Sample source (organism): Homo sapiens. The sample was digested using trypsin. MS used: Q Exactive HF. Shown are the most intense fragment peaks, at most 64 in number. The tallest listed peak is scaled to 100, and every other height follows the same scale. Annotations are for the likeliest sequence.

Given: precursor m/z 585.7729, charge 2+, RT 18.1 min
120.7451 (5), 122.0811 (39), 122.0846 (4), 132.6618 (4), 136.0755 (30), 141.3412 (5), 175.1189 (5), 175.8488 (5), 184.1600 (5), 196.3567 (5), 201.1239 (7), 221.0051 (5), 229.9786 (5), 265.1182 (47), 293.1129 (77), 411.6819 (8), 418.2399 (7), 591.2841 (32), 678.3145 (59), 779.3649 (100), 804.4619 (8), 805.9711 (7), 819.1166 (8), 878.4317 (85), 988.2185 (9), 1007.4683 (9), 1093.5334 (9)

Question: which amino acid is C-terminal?
Residue: arginine (R).

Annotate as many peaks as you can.
136.0755 immonium Y
175.1189 y_1
201.1239 VT internal
265.1182 a_2
293.1129 b_2
591.2841 y_7
678.3145 y_8
779.3649 y_9
878.4317 y_10
1007.4683 y_11

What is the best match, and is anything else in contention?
{"YEVTSGGGGTSR": 0.99}

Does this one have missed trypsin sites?
None.

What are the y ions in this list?
y1, y7, y8, y9, y10 and y11.

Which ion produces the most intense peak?
The peak at m/z 779.3649 is assigned to y_9, which represents the last 9 residues (TSGGGGTSR), charge 1+.